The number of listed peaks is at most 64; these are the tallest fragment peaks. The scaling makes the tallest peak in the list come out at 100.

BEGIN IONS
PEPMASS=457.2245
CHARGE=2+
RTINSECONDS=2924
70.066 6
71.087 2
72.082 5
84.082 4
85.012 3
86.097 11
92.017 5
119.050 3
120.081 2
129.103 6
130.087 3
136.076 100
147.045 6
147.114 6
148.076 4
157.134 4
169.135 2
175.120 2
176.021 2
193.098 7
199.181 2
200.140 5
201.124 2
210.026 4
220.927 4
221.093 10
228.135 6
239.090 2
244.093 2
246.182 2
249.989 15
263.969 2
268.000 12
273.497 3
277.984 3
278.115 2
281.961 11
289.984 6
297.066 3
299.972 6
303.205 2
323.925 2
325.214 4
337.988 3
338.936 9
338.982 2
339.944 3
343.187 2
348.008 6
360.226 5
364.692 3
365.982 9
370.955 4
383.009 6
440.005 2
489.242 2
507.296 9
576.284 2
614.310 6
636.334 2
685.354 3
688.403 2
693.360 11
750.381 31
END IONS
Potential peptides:
* YGGEFGGVK: 99%
Theoretical neutral mass: 912.4341 Da
Precursor error: +0.3 ppm
Matched intensity: 51%
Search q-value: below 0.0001
Residues whose order the peaks leave open: none
Fragment ions:
m/z 72.08: Imm-V
m/z 84.08: Imm-K-NH3
m/z 120.08: Imm-F
m/z 129.10: y1-H2O
m/z 130.09: y1-NH3
m/z 136.08: Imm-Y
m/z 147.11: y1
m/z 193.10: a2
m/z 221.09: b2
m/z 244.09: int GGE
m/z 246.18: y2
m/z 278.12: b3
m/z 303.21: y3
m/z 360.23: y4
m/z 507.30: y5
m/z 636.33: y6
m/z 693.36: y7
m/z 750.38: y8

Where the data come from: The proteins were cleaved with trypsin. The instrument was Q Exactive.